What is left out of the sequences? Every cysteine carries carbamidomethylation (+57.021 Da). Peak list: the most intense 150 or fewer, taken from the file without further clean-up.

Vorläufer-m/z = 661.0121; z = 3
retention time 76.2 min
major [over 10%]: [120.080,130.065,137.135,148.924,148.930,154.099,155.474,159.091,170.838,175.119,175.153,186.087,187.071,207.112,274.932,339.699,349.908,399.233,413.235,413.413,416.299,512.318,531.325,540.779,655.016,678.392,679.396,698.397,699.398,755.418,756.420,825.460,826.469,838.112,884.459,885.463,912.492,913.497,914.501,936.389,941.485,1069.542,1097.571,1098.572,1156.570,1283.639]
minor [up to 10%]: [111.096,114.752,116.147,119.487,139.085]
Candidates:
* RIELWGEGQSFFDIKR | 99%
PTMs: none; Formula: C91H137N25O25; Explained intensity: 81%
Marked peaks: Imm-F at 120.080, Imm-W at 159.091, y1 at 175.119, internal-GQ at 186.087, internal-GE at 187.071, y5 2+ at 339.699, b3 at 399.233, y6 2+ at 413.235, y3 at 416.299, b4 at 512.318, y4 at 531.325, y9-NH3 2+ at 540.779, prec-H2O 3+ at 655.016, y5 at 678.392, y5 13C at 679.396, b5 at 698.397, b5 13C at 699.398, b6 at 755.418, b6 13C at 756.420, y6 at 825.460, y6 13C at 826.469, b7 at 884.459, b7 13C at 885.463, y7 at 912.492, y7 13C at 913.497, y7 13C2 at 914.501, b8 at 941.485, b9 at 1069.542, y9 at 1097.571, y9 13C at 1098.572, b10 at 1156.570, y11 at 1283.639

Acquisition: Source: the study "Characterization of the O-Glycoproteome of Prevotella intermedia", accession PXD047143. Source organism: Prevotella intermedia ATCC 25611 = DSM 20706. Peptides were produced with trypsin as the protease. Acquisition instrument: Orbitrap Fusion Lumos.